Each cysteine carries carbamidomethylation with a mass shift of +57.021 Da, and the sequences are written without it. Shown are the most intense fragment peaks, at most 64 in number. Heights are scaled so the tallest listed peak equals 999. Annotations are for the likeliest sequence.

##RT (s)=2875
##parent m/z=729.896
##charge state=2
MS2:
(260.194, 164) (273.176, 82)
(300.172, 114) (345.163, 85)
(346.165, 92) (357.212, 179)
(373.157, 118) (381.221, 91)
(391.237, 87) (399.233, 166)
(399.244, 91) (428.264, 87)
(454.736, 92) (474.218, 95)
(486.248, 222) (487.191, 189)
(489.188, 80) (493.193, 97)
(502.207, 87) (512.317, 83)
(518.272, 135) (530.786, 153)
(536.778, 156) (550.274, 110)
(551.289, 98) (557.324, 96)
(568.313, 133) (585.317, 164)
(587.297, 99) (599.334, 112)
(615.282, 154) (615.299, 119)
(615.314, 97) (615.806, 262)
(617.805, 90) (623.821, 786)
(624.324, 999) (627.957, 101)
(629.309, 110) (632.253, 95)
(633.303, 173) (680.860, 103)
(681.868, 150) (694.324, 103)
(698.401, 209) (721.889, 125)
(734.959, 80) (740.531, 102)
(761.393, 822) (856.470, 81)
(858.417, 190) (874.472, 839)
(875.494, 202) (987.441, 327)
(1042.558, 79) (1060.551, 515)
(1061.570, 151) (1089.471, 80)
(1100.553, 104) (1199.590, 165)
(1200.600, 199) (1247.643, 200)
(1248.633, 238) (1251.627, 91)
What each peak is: 260.19 = y2 +IK; 518.27 = y4 +EE; 633.30 = y5 +D; 761.39 = y6 +K; 874.47 = y7 +L; 1060.55 = y8 +W; 530.79 = y8(2+); 623.82 = y9(2+) +W; 399.24 = b3 +VIW; 585.32 = b4 +W; 698.40 = b5 +L; 1199.59 = b9; 615.30 = y5-H2O; 856.47 = y7-H2O; 1042.56 = y8-H2O; 615.31 = y9-NH3(2+); 381.22 = b3-H2O; 357.21 = int(LKD); 428.26 = int(WLK); 486.25 = int(IWW); 502.21 = int(KDEE); 624.32 = y9(2+) M+1; 1200.60 = b9 M+1
ID: VIWWLKDEEIK
Confidence: confident
Alternatives: none
Molecular formula: C71H107N15O18
Calculated monoisotopic mass: 1457.7919 Da
Residues the ladder does not order: V1-I2, I10-K11

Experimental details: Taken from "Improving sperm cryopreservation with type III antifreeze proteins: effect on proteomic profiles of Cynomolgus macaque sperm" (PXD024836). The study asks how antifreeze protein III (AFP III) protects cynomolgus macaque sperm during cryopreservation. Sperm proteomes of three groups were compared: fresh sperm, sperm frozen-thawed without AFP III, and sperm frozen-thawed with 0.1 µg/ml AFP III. The sample: organism: Macaca fascicularis; material: sperm. The sample was digested using trypsin. Instrument | timsTOF Pro.